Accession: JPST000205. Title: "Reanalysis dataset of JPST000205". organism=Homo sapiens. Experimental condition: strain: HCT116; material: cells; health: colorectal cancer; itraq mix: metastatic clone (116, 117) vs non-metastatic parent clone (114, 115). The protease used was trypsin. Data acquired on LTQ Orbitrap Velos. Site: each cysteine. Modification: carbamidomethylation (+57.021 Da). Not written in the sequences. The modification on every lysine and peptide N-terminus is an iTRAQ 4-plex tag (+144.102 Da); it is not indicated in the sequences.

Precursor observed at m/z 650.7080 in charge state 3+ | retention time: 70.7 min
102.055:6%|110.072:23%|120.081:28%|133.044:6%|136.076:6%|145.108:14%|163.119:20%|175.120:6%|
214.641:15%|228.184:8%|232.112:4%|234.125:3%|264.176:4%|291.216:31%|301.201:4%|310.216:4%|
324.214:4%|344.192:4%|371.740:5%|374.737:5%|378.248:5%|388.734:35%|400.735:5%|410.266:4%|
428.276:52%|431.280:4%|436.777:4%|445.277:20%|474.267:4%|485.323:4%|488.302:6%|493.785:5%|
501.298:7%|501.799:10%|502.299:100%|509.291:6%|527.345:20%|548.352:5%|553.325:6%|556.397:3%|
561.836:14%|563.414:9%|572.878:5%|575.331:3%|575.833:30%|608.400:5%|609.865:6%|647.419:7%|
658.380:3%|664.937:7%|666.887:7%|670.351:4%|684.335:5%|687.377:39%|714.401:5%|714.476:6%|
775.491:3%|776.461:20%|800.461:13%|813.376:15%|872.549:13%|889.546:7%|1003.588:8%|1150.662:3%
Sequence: KMVEINFLCVHK - almost certain, 99%
PTMs: only the fixed ones | Theoretical neutral mass: 1949.0956 Da | Bond coverage: 10 of 11 | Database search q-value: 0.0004 | Stretches of unproven order: K1-M2
Peaks accounted for: 102.055 E immonium | 110.072 H immonium | 120.081 F immonium | 133.044 C(cam) immonium | 145.108 intact tag | 214.641 y2++ | 264.176 y3++ | 291.216 y1 | 324.214 b3++ | 344.192 y4++ | 388.734 b4++ | 400.735 y5++ | 410.266 y2-H2O | 428.276 y2 | 445.277 b5++ | 474.267 y6++ | 493.785 b6-NH3++ | 502.299 b6++ | 527.345 y3 | 548.352 b2 | 575.833 b7++ | 647.419 b3 | 670.351 y4-NH3 | 687.377 y4 | 776.461 b4 | 800.461 y5 | 889.546 b5 | 1003.588 b6 | 1150.662 b7